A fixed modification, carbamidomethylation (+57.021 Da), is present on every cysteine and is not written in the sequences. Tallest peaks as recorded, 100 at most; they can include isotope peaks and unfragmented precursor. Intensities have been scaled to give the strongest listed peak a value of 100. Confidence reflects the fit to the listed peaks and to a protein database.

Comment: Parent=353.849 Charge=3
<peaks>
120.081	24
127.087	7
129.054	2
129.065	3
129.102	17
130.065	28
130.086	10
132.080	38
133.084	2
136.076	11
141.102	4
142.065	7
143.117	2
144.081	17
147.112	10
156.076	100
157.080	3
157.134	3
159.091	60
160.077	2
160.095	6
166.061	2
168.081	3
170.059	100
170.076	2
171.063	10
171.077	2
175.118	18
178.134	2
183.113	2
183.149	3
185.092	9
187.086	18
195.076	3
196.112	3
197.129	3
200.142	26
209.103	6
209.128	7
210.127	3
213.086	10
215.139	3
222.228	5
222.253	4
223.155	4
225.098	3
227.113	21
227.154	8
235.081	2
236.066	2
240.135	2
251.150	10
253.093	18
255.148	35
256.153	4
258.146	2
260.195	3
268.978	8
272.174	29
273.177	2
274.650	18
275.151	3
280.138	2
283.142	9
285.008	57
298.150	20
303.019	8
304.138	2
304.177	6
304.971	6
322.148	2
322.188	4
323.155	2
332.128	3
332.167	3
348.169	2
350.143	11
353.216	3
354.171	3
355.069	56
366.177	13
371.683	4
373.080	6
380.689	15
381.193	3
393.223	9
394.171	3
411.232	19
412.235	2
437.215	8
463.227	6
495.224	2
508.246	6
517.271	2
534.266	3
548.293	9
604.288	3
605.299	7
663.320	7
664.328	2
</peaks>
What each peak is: 156.076 is y1 | 157.080 is y1 M+1 | 159.091 is imm. W | 160.095 is imm. W M+1 | 209.103 is y2-H2O | 227.113 is y2 | 272.174 is a2 | 273.177 is a2 M+1 | 274.650 is y5++ | 275.151 is y5++ M+1 | 280.138 is y3-H2O | 298.150 is y3 | 322.188 is int(HLA) | 323.155 is y6-H2O++ | 332.167 is y6++ | 350.143 is int(PDH) | 366.177 is int(DHL) | 371.683 is y7-H2O++ | 380.689 is y7++ | 381.193 is y7++ M+1 | 393.223 is y4-H2O | 411.232 is y4 | 412.235 is y4 M+1 | 437.215 is int(DHLA) | 463.227 is int(LPDH) | 534.266 is int(PDHLA) | 548.293 is y5 | 605.299 is int(PDHLAA) | 663.320 is y6 | 664.328 is y6 M+1
Likeliest peptide: WLPDHLAAH (firm, 99%)
Elemental formula: C50H70N14O12
Explained intensity: 36%
Protein's organism: Mus musculus
Precursor neutral mass: 1058.525 Da
Specificity: one end was not made by the enzyme
Stretches of unproven order: W1-L2

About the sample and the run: The specimen is from Mus musculus. Sample conditions: material: male germ cells; fraction: fraction 2. Digestion was done with trypsin. The fragmentation method was HCD, and the measurements were made on Q Exactive HF.